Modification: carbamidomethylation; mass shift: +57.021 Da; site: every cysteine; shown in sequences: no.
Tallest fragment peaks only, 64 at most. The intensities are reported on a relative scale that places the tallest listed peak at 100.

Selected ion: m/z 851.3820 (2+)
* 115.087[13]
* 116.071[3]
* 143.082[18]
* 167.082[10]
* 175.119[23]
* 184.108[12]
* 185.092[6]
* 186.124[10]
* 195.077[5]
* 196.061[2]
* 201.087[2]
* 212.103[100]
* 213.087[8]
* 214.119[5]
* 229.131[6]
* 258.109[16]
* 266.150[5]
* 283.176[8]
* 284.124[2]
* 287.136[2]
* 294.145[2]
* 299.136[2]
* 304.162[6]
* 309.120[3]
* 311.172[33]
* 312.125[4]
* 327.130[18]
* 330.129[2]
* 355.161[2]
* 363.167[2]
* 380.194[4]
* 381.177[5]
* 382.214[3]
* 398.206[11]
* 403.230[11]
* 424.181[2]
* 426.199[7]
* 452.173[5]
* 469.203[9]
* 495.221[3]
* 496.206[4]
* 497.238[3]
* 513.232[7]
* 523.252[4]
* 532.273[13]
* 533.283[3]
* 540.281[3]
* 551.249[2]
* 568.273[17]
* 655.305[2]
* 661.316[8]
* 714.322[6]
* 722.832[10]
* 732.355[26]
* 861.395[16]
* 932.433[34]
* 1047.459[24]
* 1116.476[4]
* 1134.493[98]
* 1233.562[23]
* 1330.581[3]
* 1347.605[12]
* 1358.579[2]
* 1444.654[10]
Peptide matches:
1. AADPNVSDAEAEEVER - 0.99
PTMs: none | Monoisotopic mass: 1700.7489 Da | Error: +0.3 ppm | Explained intensity: 88% | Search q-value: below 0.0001 | Protein: Dihydroxy-acid dehydratase 1 (ilvD1, Q7WQA2) | Organism: Bordetella bronchiseptica | Measured neutral mass: 1700.749 Da | Residues the ladder does not order: none
Matched peaks: 115.087 [a2]; 143.082 [b2]; 175.119 [y1]; 184.108 [internal PN-CO]; 185.092 [internal DP-CO]; 186.124 [internal NV-CO]; 201.087 [internal AE]; 212.103 [internal PN]; 213.087 [internal DP]; 214.119 [internal NV]; 258.109 [b3]; 284.124 [internal ADP]; 287.136 [y2-NH3]; 304.162 [y2]; 311.172 [internal PNV]; 327.130 [internal DPN]; 330.129 [internal EAE]; 355.161 [b4]; 398.206 [internal PNVS]; 403.230 [y3]; 426.199 [internal DPNV]; 452.173 [b5-NH3]; 469.203 [b5]; 513.232 [internal PNVSD]; 532.273 [y4]; 540.281 [a6]; 551.249 [b6-NH3]; 568.273 [b6]; 655.305 [b7]; 661.316 [y5]; 714.322 [y13-NH3 2+]; 722.832 [y13 2+]; 732.355 [y6]; 861.395 [y7]; 932.433 [y8]; 1047.459 [y9]; 1116.476 [y10-H2O]; 1134.493 [y10]; 1233.562 [y11]; 1330.581 [y12-NH3]; 1347.605 [y12]; 1444.654 [y13]

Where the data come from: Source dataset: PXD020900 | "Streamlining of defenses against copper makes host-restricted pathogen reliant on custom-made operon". Organism: Bordetella bronchiseptica. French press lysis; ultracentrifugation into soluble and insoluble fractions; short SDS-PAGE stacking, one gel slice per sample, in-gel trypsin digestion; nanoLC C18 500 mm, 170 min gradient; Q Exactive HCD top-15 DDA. Conditions of this sample: material: cells; medium: Stainer-Scholte medium. Proteins were cut into peptides with trypsin. Instrument: Q Exactive.